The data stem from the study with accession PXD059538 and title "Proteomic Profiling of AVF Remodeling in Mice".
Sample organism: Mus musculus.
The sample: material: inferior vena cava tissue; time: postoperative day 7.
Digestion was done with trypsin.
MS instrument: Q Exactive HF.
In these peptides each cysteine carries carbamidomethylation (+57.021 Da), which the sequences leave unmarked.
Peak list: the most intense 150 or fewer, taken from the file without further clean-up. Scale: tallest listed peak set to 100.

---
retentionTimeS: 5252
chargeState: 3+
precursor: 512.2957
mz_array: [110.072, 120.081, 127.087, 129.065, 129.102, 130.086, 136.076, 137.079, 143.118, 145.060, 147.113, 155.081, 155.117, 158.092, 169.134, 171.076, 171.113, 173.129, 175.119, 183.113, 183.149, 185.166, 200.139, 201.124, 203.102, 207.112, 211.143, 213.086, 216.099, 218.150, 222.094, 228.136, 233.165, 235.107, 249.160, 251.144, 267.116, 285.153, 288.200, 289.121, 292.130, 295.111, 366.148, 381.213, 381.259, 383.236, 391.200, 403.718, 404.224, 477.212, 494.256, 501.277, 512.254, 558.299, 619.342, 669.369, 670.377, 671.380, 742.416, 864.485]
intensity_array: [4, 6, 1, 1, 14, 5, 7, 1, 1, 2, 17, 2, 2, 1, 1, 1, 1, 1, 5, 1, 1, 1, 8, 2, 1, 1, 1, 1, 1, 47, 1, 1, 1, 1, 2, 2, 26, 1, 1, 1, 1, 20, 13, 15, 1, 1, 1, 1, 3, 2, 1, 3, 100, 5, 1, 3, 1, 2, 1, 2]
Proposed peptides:
1. SGAIIHTIALGPSAAR - 90%
Chemical formula: C67H115N21O20
Share of listed intensity explained: 9%
Bond coverage: 8 of 15
Fragment annotation:
| m/z | ion |
|---|---|
| 175.119 | y1+ |
| 404.224 | y4+ |
| 501.277 | y5+ |
| 251.144 | y5++ |
| 558.299 | y6+ |
| 671.380 | y7+ |
| 742.416 | y8+ |
| 145.060 | b2+ |
| 216.099 | b3+ |
| 864.485 | b9+ |
| 158.092 | y1-NH3+ |
| 110.072 | immonium H |